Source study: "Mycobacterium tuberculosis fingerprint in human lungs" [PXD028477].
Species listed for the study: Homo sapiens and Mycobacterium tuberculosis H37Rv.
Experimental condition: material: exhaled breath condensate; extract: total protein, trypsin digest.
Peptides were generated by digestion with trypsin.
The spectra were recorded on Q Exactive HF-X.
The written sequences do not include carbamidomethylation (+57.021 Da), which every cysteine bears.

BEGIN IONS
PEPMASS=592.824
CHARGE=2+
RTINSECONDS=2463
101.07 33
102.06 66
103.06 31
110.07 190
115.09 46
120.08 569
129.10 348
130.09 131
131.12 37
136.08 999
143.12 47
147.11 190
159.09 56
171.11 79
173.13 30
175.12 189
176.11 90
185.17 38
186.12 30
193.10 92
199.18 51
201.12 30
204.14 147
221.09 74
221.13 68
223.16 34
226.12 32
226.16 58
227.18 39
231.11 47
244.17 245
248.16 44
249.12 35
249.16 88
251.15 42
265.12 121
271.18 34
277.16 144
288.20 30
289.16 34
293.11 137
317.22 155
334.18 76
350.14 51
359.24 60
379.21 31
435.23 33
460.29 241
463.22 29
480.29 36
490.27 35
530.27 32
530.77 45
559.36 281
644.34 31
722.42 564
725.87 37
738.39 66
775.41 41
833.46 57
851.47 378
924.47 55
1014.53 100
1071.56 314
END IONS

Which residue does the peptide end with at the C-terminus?
Arginine, written R.

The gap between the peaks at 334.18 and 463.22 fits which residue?
The spacing of 129.04 matches glutamate (E), whose residue mass is 129.04.

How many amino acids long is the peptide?
Peptide length = 10 residues.

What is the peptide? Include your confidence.
1) LGYEYVTAIR	99%

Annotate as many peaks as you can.
136.08 Imm-Y
722.42 y6
851.47 y7
1071.56 y9
559.36 y5
460.29 y4
175.12 y1
293.11 YE internal
265.12 YE-CO internal
1014.53 y8
193.10 GY-CO internal
171.11 b2
334.18 b3
221.09 GY internal
102.06 Imm-E
359.24 y3
833.46 y7-H2O
350.14 GYE internal
143.12 a2
271.18 y2-NH3
435.23 a4
288.20 y2
201.12 VT internal
173.13 VT-CO internal
463.22 b4

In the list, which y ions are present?
y1, y2, y3, y4, y5, y6, y7, y8 and y9.

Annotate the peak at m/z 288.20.
Peak m/z 288.20 -> y2: the last 2 residues (IR), charge 1+.

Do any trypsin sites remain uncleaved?
There are none.